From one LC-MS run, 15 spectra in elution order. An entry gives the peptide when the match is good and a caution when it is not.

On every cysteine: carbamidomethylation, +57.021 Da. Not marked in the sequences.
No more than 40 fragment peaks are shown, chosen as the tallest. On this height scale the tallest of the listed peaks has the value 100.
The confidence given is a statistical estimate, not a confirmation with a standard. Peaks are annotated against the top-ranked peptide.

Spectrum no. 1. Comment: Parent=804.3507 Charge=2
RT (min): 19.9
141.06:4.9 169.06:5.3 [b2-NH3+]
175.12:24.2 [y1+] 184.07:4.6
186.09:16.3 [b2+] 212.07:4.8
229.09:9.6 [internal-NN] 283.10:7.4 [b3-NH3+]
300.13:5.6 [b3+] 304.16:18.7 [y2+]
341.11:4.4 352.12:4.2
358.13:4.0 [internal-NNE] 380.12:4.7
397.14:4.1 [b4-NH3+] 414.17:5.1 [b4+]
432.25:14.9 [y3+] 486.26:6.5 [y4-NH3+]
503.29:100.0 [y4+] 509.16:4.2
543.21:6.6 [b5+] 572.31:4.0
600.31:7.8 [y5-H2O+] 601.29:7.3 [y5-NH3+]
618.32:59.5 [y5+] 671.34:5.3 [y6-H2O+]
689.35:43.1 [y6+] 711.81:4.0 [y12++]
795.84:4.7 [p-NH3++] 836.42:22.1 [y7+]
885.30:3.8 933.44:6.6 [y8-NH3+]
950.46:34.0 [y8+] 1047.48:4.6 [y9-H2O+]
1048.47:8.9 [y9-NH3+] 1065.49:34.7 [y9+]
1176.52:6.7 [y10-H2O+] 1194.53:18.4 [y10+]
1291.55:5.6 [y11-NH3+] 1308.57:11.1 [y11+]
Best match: ANNNEDNFAN(+0.98)AKER
Posterior probability: 0.99
Mass error: -6.4 ppm
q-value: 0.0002
Observed mass: 1606.687 Da
Order not shown by the fragments: A1-N2

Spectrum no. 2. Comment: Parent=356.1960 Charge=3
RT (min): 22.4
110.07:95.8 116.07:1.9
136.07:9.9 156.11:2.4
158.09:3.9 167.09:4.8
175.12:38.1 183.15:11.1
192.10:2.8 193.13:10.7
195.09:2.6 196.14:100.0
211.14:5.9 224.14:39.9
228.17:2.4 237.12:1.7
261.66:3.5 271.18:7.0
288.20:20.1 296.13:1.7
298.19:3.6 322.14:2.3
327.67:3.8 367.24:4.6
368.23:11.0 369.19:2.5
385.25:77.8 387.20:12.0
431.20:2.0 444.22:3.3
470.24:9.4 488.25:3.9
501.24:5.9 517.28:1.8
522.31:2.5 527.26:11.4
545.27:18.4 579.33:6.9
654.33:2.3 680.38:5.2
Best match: unknown
Observed mass: 1065.566 Da

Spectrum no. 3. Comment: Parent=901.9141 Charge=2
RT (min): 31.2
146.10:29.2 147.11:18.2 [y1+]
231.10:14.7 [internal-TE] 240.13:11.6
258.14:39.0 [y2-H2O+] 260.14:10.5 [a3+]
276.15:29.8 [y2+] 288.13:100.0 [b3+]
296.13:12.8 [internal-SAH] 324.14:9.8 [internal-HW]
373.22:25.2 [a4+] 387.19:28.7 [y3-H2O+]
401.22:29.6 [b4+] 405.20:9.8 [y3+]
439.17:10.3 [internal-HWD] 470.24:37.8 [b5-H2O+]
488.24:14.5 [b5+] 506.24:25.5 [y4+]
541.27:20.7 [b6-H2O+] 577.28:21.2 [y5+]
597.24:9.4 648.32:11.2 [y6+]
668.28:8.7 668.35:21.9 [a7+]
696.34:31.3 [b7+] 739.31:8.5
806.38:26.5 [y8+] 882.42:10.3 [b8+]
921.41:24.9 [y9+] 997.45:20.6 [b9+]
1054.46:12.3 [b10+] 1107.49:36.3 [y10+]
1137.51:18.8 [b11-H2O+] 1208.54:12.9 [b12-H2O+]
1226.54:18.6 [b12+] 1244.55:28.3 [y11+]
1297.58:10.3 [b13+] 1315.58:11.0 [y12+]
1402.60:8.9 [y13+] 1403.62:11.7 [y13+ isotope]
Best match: (+26.02)-GGFISAHWDGTAATEEK
Posterior probability: 0.90
Mass error: -7.5 ppm
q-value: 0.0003
Observed mass: 1801.814 Da
Order not shown by the fragments: G1-F3

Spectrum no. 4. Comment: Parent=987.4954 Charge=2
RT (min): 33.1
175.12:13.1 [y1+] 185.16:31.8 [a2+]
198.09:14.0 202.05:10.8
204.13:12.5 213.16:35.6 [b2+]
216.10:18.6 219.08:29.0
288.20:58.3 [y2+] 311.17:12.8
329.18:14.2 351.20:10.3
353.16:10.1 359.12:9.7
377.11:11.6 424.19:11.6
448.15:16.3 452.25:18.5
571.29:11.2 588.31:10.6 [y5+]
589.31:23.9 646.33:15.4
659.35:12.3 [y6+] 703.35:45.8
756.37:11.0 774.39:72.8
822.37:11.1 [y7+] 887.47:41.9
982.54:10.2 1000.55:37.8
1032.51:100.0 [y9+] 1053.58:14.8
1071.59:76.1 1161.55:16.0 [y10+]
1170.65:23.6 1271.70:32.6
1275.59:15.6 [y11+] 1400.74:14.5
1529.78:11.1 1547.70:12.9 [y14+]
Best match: IVITGTNNEPLM(+31.99)AGQDIR
Posterior probability: 0.90
Mass error: -6.4 ppm
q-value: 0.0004
Observed mass: 1972.976 Da
Order not shown by the fragments: I1-V2, I3-T4, G5-N7, P10-L11, G14-D16

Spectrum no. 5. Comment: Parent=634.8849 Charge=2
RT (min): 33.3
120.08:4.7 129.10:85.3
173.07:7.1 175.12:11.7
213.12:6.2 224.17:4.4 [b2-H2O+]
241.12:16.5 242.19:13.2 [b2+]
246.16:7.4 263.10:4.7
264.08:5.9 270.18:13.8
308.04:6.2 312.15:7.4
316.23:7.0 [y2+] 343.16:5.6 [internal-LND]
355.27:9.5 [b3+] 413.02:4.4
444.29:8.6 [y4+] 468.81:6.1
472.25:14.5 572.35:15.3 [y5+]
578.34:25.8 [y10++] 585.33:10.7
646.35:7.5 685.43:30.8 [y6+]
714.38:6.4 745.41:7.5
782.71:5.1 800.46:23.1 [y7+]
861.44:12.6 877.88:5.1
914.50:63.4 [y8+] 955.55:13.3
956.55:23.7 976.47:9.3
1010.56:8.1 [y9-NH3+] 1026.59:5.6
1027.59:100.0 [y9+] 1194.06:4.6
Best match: IKLNDLQGALR(+28.03)
Posterior probability: 0.50
Observed mass: 1267.755 Da

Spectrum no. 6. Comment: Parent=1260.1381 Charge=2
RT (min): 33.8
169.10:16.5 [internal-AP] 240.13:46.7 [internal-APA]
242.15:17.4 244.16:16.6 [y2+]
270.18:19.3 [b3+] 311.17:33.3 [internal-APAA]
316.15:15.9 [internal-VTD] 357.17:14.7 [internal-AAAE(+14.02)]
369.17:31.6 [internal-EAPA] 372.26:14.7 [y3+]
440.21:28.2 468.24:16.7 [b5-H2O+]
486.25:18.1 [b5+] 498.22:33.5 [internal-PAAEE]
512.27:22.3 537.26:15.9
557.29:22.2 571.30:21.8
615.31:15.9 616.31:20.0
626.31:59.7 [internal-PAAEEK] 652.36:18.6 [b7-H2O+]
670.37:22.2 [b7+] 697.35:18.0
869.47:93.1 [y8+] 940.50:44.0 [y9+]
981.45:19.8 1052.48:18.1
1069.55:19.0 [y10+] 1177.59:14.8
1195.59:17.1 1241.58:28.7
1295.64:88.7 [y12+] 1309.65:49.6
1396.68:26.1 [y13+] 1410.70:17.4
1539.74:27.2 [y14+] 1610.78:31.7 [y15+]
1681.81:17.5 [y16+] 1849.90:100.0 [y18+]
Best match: GLVTDLAPAAAE(+14.02)TPEEAPAAEEKPK
Posterior probability: 0.45
Runners-up: GLVTDLAPAAAETPE(+14.02)EAPAAEEKPK, probability 0.40
Positional isomers that this scan does not fully resolve.
Observed mass: 2518.262 Da

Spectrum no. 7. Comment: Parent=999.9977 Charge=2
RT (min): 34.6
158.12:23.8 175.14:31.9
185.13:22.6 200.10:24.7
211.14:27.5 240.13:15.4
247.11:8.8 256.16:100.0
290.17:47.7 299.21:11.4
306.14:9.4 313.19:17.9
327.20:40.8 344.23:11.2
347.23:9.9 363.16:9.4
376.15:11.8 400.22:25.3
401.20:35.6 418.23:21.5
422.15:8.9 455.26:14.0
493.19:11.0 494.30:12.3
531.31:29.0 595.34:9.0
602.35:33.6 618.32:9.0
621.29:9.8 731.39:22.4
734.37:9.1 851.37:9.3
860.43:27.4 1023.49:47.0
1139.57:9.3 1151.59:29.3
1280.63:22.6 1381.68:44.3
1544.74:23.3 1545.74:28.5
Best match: no reliable match
Observed mass: 1997.981 Da

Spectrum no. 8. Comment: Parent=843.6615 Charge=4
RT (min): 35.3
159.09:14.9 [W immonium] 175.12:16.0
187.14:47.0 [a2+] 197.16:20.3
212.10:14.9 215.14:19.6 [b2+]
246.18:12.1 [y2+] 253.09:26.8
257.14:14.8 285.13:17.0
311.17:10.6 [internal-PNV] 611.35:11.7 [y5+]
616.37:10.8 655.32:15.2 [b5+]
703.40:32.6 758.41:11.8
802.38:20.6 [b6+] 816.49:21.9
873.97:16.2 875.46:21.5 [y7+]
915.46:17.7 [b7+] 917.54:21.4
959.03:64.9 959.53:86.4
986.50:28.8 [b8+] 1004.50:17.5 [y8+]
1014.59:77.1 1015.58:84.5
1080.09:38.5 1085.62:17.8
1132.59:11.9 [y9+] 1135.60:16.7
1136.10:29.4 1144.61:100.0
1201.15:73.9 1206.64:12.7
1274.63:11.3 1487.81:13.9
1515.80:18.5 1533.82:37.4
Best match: TLTW(+15.99)HFIAPNVHDFTWAADKEYTHDIVK
Posterior probability: 0.35
Observed mass: 3370.617 Da

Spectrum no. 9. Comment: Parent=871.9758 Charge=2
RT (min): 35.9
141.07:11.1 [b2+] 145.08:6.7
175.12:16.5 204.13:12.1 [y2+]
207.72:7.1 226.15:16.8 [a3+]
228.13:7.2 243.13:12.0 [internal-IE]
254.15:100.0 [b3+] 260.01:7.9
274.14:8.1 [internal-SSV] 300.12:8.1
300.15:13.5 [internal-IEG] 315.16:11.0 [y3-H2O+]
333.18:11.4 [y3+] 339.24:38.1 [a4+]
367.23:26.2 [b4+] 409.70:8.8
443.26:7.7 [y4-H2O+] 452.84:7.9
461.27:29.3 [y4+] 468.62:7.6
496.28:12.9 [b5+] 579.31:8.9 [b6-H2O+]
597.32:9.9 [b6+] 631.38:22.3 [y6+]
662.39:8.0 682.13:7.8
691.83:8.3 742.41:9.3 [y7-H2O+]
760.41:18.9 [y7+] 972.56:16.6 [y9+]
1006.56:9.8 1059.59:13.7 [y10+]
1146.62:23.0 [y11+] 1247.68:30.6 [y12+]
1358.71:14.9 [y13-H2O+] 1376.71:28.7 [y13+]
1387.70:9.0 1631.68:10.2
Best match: (+26.02)-GGLIETSSVIEGLKEGK
Posterior probability: 0.90
Mass error: -5.2 ppm
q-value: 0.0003
Observed mass: 1741.937 Da
Order not shown by the fragments: G1-G2, V9-I10, G12-L13, G16-K17

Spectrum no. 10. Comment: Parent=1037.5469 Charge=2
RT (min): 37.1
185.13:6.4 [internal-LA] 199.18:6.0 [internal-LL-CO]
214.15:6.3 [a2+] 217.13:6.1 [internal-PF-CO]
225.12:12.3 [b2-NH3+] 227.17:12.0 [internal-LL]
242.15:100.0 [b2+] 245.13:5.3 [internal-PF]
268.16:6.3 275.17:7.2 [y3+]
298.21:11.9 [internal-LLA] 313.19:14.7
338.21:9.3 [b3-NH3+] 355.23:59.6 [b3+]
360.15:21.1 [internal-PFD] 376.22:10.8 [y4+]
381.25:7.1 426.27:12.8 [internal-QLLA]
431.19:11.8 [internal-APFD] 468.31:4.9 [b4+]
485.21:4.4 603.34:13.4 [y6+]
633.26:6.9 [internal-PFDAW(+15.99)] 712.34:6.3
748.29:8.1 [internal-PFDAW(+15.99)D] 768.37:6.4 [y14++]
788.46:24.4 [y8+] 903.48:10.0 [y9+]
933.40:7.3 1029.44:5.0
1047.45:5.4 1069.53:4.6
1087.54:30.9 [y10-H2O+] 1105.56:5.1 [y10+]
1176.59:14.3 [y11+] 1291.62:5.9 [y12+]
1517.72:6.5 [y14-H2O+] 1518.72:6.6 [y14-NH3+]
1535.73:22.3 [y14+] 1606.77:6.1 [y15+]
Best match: LQLLAPFDAW(+15.99)DGKNITGAK
Posterior probability: 0.90
Mass error: -4.9 ppm
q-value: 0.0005
Observed mass: 2073.079 Da
Order not shown by the fragments: L1-Q2, P6-F7, G12-K13, N14-I15, G17-K19

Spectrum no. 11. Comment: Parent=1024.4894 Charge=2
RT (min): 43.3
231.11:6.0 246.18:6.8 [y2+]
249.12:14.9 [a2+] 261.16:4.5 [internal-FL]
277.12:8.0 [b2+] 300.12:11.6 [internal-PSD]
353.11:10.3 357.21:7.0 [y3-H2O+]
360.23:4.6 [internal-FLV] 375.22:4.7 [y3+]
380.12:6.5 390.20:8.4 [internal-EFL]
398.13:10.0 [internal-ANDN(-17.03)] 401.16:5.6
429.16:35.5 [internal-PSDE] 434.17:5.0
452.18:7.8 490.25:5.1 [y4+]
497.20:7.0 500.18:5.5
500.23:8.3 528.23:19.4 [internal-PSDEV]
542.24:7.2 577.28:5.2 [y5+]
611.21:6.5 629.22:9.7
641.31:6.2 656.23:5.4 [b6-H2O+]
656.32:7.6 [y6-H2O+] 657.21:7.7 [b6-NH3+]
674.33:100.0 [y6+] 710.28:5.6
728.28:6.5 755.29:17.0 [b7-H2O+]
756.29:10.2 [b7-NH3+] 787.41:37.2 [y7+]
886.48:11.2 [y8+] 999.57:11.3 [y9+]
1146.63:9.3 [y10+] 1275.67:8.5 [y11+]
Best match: EFANDN(-17.03)VEFLVLPSDEVK
Posterior probability: 0.40
Runners-up: EFAN(-17.03)DNVEFLVLPSDEVK, probability 0.30
Positional isomers that this scan does not fully resolve.
Observed mass: 2046.964 Da

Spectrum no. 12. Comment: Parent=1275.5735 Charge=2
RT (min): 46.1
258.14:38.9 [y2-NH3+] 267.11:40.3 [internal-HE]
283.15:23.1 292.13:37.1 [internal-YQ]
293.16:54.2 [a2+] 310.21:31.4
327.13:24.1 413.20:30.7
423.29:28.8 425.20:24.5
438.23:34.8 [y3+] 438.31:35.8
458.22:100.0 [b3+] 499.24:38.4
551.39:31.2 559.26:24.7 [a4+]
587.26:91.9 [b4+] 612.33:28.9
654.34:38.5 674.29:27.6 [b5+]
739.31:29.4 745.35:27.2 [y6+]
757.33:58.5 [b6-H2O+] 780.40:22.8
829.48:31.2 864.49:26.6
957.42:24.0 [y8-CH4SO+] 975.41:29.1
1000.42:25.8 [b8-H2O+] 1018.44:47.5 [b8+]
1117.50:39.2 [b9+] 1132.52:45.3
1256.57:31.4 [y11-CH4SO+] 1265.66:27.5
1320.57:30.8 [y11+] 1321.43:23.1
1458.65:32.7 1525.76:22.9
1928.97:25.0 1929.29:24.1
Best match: (+26.02)-FFHESTWGVIGLEM(+15.99)EGSYYQK
Posterior probability: 0.40
Observed mass: 2549.132 Da

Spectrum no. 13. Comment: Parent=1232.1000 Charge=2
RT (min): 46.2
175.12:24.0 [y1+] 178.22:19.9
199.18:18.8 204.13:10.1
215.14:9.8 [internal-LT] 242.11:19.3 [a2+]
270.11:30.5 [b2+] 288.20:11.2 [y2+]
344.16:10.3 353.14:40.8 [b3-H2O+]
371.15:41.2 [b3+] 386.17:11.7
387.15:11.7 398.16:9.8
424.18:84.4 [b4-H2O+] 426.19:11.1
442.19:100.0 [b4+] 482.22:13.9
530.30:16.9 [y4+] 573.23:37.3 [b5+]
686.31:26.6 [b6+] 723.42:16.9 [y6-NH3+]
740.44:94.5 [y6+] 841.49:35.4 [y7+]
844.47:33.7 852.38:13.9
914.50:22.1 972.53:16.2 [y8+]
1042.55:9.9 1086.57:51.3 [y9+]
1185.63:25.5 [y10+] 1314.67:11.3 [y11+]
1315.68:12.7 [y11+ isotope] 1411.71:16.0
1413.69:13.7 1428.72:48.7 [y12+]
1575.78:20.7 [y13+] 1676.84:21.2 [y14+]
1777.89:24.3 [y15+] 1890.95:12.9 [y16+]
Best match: (+26.02)-NETAMLTTFNEVNMTPINQIR
Posterior probability: 0.90
Mass error: -3.2 ppm
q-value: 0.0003
Observed mass: 2462.185 Da
Order not shown by the fragments: N1-E2, P16-I17, N18-Q19

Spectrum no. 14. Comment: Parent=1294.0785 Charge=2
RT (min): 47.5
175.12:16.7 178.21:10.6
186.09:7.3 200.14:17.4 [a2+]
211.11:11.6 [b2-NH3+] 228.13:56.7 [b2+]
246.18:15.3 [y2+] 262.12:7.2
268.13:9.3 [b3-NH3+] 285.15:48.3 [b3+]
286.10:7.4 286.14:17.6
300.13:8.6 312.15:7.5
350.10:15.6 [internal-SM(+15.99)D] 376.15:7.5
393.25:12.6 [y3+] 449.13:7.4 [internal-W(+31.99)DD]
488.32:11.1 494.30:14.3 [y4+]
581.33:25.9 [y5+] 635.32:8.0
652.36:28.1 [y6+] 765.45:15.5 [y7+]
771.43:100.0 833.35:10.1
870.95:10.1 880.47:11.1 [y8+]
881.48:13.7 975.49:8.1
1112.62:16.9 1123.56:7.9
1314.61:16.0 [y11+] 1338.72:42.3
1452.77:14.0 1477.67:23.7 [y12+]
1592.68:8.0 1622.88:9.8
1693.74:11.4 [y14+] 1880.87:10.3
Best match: NLGLSM(+15.99)DFTDYTW(+31.99)DDIASTFVK
Posterior probability: 0.85
Mass error: -1.8 ppm
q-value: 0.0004
Observed mass: 2586.142 Da
Order not shown by the fragments: N1-L2, L4-F8, T9-D10, T12-D14, V21-K22

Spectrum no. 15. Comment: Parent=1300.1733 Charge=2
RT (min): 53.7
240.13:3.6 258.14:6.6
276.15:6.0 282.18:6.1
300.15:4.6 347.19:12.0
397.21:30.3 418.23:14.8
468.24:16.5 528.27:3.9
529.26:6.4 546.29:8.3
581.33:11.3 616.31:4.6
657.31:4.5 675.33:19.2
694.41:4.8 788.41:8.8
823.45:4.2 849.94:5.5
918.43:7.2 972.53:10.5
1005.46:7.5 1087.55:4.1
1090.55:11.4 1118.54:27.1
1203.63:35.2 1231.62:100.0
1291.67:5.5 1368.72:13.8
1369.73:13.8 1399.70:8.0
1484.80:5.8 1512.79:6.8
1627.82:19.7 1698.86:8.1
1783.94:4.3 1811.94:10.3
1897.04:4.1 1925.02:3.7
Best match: none found
Observed mass: 2598.332 Da

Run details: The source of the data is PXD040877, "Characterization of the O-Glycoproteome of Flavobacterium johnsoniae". The sample originates from Flavobacterium johnsoniae UW101. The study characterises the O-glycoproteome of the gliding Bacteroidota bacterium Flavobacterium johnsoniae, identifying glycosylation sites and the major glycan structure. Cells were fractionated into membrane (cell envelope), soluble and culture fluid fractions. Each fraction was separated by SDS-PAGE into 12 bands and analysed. Proteolysis: trypsin. Run on Orbitrap Fusion Lumos.